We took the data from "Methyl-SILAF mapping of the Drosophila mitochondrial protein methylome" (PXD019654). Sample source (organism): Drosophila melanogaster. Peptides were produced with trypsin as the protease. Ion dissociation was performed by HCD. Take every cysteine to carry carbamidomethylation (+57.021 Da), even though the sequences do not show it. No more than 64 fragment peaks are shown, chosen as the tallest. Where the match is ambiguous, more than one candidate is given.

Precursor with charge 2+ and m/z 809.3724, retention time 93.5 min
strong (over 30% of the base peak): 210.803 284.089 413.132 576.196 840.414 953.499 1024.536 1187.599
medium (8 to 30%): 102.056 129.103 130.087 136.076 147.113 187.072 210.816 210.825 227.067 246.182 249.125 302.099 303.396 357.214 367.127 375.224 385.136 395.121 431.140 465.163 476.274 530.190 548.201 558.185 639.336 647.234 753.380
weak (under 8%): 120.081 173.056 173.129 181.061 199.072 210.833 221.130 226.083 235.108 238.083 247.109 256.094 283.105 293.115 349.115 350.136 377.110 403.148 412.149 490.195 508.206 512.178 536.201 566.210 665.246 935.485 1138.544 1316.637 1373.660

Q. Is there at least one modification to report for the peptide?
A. Yes. Modification list: deamidation on N2.

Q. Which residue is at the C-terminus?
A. The residue is lysine (K).

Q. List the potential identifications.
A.
- EN(+0.98)GEYALSNYTEVK	95%

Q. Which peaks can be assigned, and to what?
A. 102.056 a1 | 129.103 y1-H2O | 130.087 y1-NH3 | 136.076 imm(Y) | 147.113 y1 | 173.056 int(N(+0.98)G) | 187.072 int(GE) | 227.067 b2-H2O | 235.108 int(YA) | 246.182 y2 | 284.089 b3-H2O | 293.115 int(EY) | 302.099 b3 | 350.136 int(GEY) | 357.214 y3-H2O | 375.224 y3 | 403.148 a4 | 413.132 b4-H2O | 431.140 b4 | 465.163 int(N(+0.98)GEY) | 476.274 y4 | 508.206 int(NYTE) | 576.196 b5-H2O | 639.336 y5 | 647.234 b6-H2O | 665.246 b6 | 753.380 y6 | 840.414 y7 | 935.485 y8-H2O | 953.499 y8 | 1024.536 y9 | 1187.599 y10 | 1316.637 y11 | 1373.660 y12

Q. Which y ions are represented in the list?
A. y1, y2, y3, y4, y5, y6, y7, y8, y9, y10, y11 and y12.

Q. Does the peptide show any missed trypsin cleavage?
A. Zero.

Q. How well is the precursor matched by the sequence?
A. Taking 809.3676 as the calculated m/z, the error equals +6.0 ppm.